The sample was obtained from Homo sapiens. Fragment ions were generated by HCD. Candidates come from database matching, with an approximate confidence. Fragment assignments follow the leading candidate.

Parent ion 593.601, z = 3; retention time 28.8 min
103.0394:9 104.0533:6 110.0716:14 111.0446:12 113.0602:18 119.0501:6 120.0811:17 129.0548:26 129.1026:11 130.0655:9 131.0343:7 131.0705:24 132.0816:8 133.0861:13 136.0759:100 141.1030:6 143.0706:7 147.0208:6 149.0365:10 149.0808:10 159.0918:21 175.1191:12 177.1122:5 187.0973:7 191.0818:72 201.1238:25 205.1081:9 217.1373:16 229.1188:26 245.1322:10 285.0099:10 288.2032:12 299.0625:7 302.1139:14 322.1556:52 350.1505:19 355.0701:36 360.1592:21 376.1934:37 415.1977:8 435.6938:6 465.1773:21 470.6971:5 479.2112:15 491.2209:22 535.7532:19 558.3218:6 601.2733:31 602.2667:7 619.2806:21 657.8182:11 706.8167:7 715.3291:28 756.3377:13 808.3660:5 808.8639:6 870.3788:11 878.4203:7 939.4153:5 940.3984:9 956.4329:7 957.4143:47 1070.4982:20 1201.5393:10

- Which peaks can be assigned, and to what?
  175.12	y1
376.19	y3
491.22	y4
619.28	y5
756.34	y6
870.38	y7
435.69	y7++
957.41	y8
479.21	y8++
1070.50	y9
535.75	y9++
1201.54	y10
601.27	y10++
657.82	y11++
715.33	y12++
808.37	y13++
350.15	b2
465.18	b3
470.70	y8-NH3++
706.82	y12-NH3++
322.16	a2
201.12	int. IS
217.14	int. IM-CO
229.12	int. DI
245.13	int. IM
302.11	int. WD
360.16	int. DIM
415.20	int. WDI
104.05	imm. M
110.07	imm. H
136.08	imm. Y
159.09	imm. W
808.86	y13++ M+1

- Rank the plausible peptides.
  YWDIMISNHQN(deam)SNR
Confidence: strong, 95%

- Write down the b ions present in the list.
  b2 and b3.

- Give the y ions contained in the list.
  y1, y3, y4, y5, y6, y7, y8, y9, y10, y11, y12 and y13.

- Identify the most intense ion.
  m/z 136.0759 is assigned as imm. Y, that is, the immonium ion of tyrosine.